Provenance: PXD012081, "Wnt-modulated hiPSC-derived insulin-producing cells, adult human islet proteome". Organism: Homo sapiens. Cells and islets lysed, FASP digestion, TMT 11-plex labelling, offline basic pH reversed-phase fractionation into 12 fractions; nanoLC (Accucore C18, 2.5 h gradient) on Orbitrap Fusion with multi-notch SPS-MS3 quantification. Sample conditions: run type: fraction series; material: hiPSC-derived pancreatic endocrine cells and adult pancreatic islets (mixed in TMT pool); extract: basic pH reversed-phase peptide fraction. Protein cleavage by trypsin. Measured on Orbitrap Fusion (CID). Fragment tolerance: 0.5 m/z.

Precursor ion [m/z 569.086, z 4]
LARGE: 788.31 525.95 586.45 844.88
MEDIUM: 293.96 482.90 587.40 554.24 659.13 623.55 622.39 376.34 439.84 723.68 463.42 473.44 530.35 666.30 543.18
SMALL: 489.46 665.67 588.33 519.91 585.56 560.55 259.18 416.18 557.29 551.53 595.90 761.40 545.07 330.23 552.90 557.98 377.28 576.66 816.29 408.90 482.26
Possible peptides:
#1 (+229.16)-EADETK(+229.16)LAEEIPLK(+229.16), probability 99%
Modifications: a TMT 6/10/11-plex tag on the N-terminus, a TMT 6/10/11-plex tag on K6 and a TMT 6/10/11-plex tag on K14
Formula: C93[13C]12H176N19[15N]3O32
Share of listed intensity explained: 59%
Bonds covered: 7 of 13
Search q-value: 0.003
From protein: Insulin-like growth factor 2 mRNA-binding protein 2 (IGF2BP2, Q9Y6M1)
Protein positions: 265-278
Protein's organism: Homo sapiens
Residues the ladder does not order: E1-L7
Explained peaks: b10++ 788.31 | y3+ 586.45 | b11++ 844.88 | y3++ 293.96 | y3+ M+1 587.40 | b8++ 659.13 | b7++ 623.55 | y1+ 376.34 | b9++ 723.68 | y2+ 489.46 | y1+ M+1 377.28